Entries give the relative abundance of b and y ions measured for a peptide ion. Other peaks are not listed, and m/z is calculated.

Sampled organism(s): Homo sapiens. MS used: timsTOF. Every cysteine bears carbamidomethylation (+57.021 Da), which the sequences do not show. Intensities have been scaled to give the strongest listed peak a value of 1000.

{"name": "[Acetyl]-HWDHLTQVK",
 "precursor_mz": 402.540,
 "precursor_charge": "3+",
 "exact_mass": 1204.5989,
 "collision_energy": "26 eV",
 "ions": [
  {"mz": 246.181, "intensity": 792, "ann": "y2"},
  {"mz": 309.625, "intensity": 698, "ann": "b4(2+)"},
  {"mz": 366.156, "intensity": 579, "ann": "b2"},
  {"mz": 374.240, "intensity": 447, "ann": "y3"},
  {"mz": 475.287, "intensity": 239, "ann": "y4"},
  {"mz": 480.720, "intensity": 729, "ann": "b7(2+)"},
  {"mz": 481.183, "intensity": 509, "ann": "b3"},
  {"mz": 588.372, "intensity": 729, "ann": "y5"},
  {"mz": 618.242, "intensity": 1000, "ann": "b4"},
  {"mz": 731.326, "intensity": 421, "ann": "b5"},
  {"mz": 832.374, "intensity": 264, "ann": "b6"},
  {"mz": 840.457, "intensity": 447, "ann": "y7"},
  {"mz": 960.432, "intensity": 490, "ann": "b7"}
]}

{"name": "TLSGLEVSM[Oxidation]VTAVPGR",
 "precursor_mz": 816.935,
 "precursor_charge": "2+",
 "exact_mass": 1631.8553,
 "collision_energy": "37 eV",
 "ions": [
  {"mz": 329.193, "intensity": 725, "ann": "y3"},
  {"mz": 359.193, "intensity": 293, "ann": "b4"},
  {"mz": 428.262, "intensity": 469, "ann": "y4"},
  {"mz": 472.277, "intensity": 1000, "ann": "b5"},
  {"mz": 499.299, "intensity": 446, "ann": "y5"},
  {"mz": 600.346, "intensity": 469, "ann": "y6"},
  {"mz": 601.319, "intensity": 243, "ann": "b6"},
  {"mz": 699.415, "intensity": 252, "ann": "y7"},
  {"mz": 700.388, "intensity": 396, "ann": "b7"},
  {"mz": 787.420, "intensity": 356, "ann": "b8"},
  {"mz": 846.450, "intensity": 406, "ann": "y8"},
  {"mz": 933.482, "intensity": 324, "ann": "y9"},
  {"mz": 934.455, "intensity": 311, "ann": "b9"},
  {"mz": 1032.551, "intensity": 293, "ann": "y10"},
  {"mz": 1033.523, "intensity": 185, "ann": "b10"},
  {"mz": 1134.571, "intensity": 230, "ann": "b11"},
  {"mz": 1161.593, "intensity": 419, "ann": "y11"},
  {"mz": 1304.677, "intensity": 189, "ann": "b13"},
  {"mz": 1418.731, "intensity": 158, "ann": "y14"}
]}

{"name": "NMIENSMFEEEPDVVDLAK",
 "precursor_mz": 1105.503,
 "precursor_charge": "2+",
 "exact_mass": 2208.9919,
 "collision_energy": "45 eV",
 "ions": [
  {"mz": 218.150, "intensity": 509, "ann": "y2"},
  {"mz": 246.091, "intensity": 431, "ann": "b2"},
  {"mz": 359.175, "intensity": 564, "ann": "b3"},
  {"mz": 446.261, "intensity": 298, "ann": "y4"},
  {"mz": 488.217, "intensity": 1000, "ann": "b4"},
  {"mz": 545.329, "intensity": 564, "ann": "y5"},
  {"mz": 602.260, "intensity": 546, "ann": "b5"},
  {"mz": 644.398, "intensity": 316, "ann": "y6"},
  {"mz": 689.292, "intensity": 275, "ann": "b6"},
  {"mz": 759.425, "intensity": 335, "ann": "y7"},
  {"mz": 820.333, "intensity": 303, "ann": "b7"},
  {"mz": 856.477, "intensity": 353, "ann": "y8"},
  {"mz": 967.401, "intensity": 821, "ann": "b8"},
  {"mz": 985.520, "intensity": 202, "ann": "y9"},
  {"mz": 1096.444, "intensity": 161, "ann": "b9"},
  {"mz": 1114.563, "intensity": 261, "ann": "y10"},
  {"mz": 1225.486, "intensity": 188, "ann": "b10"},
  {"mz": 1243.605, "intensity": 179, "ann": "y11"},
  {"mz": 1354.529, "intensity": 376, "ann": "b11"},
  {"mz": 1390.674, "intensity": 307, "ann": "y12"},
  {"mz": 1608.746, "intensity": 229, "ann": "y14"},
  {"mz": 1665.677, "intensity": 372, "ann": "b14"}
]}

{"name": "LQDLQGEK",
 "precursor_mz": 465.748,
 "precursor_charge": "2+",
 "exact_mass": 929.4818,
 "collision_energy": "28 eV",
 "ions": [
  {"mz": 333.177, "intensity": 532, "ann": "y3"},
  {"mz": 357.177, "intensity": 574, "ann": "b3"},
  {"mz": 461.235, "intensity": 440, "ann": "y4"},
  {"mz": 574.320, "intensity": 690, "ann": "y5"},
  {"mz": 598.320, "intensity": 509, "ann": "b5"},
  {"mz": 689.346, "intensity": 1000, "ann": "y6"},
  {"mz": 817.405, "intensity": 921, "ann": "y7"}
]}

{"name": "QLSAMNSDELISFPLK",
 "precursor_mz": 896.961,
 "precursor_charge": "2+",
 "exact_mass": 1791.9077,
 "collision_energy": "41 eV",
 "ions": [
  {"mz": 242.150, "intensity": 938, "ann": "b2"},
  {"mz": 329.182, "intensity": 708, "ann": "b3"},
  {"mz": 357.250, "intensity": 558, "ann": "y3"},
  {"mz": 400.219, "intensity": 672, "ann": "b4"},
  {"mz": 504.318, "intensity": 522, "ann": "y4"},
  {"mz": 531.260, "intensity": 575, "ann": "b5"},
  {"mz": 591.350, "intensity": 637, "ann": "y5"},
  {"mz": 704.434, "intensity": 682, "ann": "y6"},
  {"mz": 817.518, "intensity": 513, "ann": "y7"},
  {"mz": 946.561, "intensity": 1000, "ann": "y8"},
  {"mz": 976.404, "intensity": 602, "ann": "b9"},
  {"mz": 1061.588, "intensity": 478, "ann": "y9"},
  {"mz": 1089.488, "intensity": 434, "ann": "b10"},
  {"mz": 1148.620, "intensity": 363, "ann": "y10"},
  {"mz": 1202.572, "intensity": 451, "ann": "b11"},
  {"mz": 1262.663, "intensity": 372, "ann": "y11"},
  {"mz": 1289.604, "intensity": 982, "ann": "b12"},
  {"mz": 1393.703, "intensity": 531, "ann": "y12"},
  {"mz": 1551.772, "intensity": 672, "ann": "y14"}
]}

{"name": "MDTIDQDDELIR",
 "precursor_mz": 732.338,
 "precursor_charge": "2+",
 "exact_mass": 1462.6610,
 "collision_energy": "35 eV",
 "ions": [
  {"mz": 247.075, "intensity": 136, "ann": "b2"},
  {"mz": 288.203, "intensity": 266, "ann": "y2"},
  {"mz": 348.122, "intensity": 921, "ann": "b3"},
  {"mz": 401.287, "intensity": 314, "ann": "y3"},
  {"mz": 461.206, "intensity": 171, "ann": "b4"},
  {"mz": 530.330, "intensity": 145, "ann": "y4"},
  {"mz": 576.233, "intensity": 312, "ann": "b5"},
  {"mz": 645.357, "intensity": 358, "ann": "y5"},
  {"mz": 704.292, "intensity": 79, "ann": "b6"},
  {"mz": 760.384, "intensity": 143, "ann": "y6"},
  {"mz": 819.319, "intensity": 198, "ann": "b7"},
  {"mz": 888.442, "intensity": 178, "ann": "y7"},
  {"mz": 934.346, "intensity": 105, "ann": "b8"},
  {"mz": 1003.469, "intensity": 1000, "ann": "y8"},
  {"mz": 1116.553, "intensity": 428, "ann": "y9"},
  {"mz": 1176.473, "intensity": 185, "ann": "b10"},
  {"mz": 1217.601, "intensity": 99, "ann": "y10"},
  {"mz": 1289.557, "intensity": 68, "ann": "b11"},
  {"mz": 1332.628, "intensity": 103, "ann": "y11"}
]}

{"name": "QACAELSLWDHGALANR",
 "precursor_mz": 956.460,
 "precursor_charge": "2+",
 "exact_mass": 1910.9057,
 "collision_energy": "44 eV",
 "ions": [
  {"mz": 544.320, "intensity": 1000, "ann": "y5"},
  {"mz": 560.213, "intensity": 647, "ann": "b5"},
  {"mz": 601.342, "intensity": 566, "ann": "y6"},
  {"mz": 673.297, "intensity": 235, "ann": "b6"},
  {"mz": 738.401, "intensity": 706, "ann": "y7"},
  {"mz": 853.427, "intensity": 632, "ann": "y8"},
  {"mz": 873.413, "intensity": 522, "ann": "b8"},
  {"mz": 1039.507, "intensity": 551, "ann": "y9"},
  {"mz": 1152.591, "intensity": 257, "ann": "y10"},
  {"mz": 1174.520, "intensity": 441, "ann": "b10"},
  {"mz": 1239.623, "intensity": 198, "ann": "y11"},
  {"mz": 1552.787, "intensity": 250, "ann": "y14"},
  {"mz": 1623.758, "intensity": 419, "ann": "b15"}
]}